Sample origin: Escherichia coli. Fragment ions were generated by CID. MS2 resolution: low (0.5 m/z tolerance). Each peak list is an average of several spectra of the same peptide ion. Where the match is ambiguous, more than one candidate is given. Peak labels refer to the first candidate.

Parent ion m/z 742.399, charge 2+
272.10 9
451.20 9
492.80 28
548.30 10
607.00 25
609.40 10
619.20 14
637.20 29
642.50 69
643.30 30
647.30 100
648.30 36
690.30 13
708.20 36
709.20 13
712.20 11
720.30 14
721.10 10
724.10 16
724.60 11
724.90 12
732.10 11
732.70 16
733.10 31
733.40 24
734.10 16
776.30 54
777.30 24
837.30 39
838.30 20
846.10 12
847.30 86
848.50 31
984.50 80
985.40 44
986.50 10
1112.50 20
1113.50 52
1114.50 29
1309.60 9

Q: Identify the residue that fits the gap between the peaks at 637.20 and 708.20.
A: Difference 71.00, in line with alanine (A) (residue mass 71.04).

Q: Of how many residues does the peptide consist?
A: Peptide length = 13 residues.

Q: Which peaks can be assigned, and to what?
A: {"451.20": "y3", "647.30": "y5", "776.30": "y6", "847.30": "y7", "984.50": "y8", "492.80": "y8 2+", "1113.50": "y9", "607.00": "y10 2+", "642.50": "y11 2+", "272.10": "b3", "637.20": "b6", "708.20": "b7", "837.30": "b8", "1309.60": "b12", "548.30": "y9-H2O 2+", "619.20": "b6-H2O", "690.30": "b7-H2O", "733.10": "precursor-H2O 2+", "648.30": "y5 M+1", "709.20": "b7 M+1", "777.30": "y6 M+1", "838.30": "b8 M+1", "985.40": "y8 M+1", "1114.50": "y9 M+1"}

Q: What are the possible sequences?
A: TVAVEHAEPVYLR (99%)

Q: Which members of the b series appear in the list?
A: b3, b6, b7, b8 and b12.

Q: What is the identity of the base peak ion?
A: The ion observed at m/z 647.30 is y5. It represents the last 5 residues (PVYLR), charge 1+.